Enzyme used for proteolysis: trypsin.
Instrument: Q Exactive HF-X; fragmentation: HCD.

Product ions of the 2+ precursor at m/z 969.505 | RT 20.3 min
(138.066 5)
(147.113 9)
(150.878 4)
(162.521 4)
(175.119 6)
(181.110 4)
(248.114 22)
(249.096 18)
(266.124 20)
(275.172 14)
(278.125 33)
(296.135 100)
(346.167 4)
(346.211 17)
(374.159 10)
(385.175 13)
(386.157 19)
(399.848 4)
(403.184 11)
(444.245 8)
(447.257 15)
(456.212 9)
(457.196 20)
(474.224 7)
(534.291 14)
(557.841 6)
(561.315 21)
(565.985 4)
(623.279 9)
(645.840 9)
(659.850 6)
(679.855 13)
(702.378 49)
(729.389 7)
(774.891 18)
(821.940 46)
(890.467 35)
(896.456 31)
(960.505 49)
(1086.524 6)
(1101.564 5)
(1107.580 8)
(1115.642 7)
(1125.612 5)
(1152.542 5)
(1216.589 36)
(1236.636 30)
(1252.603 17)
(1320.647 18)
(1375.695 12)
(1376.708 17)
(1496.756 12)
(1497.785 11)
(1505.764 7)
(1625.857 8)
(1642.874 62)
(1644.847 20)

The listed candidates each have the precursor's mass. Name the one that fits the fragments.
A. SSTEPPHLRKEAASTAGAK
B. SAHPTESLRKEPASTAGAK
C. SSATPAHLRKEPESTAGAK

Choose B, SAHPTESLRKEPASTAGAK. Series b and y, matched ions: 6 for A, 14 for B and 6 for C.

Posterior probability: 99%
Fragment matches: 147.113 is y1 | 275.172 is y3 | 278.125 is b3-H2O | 296.135 is b3 | 346.211 is y4 | 385.175 is EPAS internal | 447.257 is y5 | 534.291 is y6 | 623.279 is b6 | 702.378 is y8 | 821.940 is y16^2 | 890.467 is y17^2 | 896.456 is b18^2 | 960.505 is p-H2O^2 | 1107.580 is b10 | 1236.636 is b11 | 1625.857 is y16-NH3 | 1642.874 is y16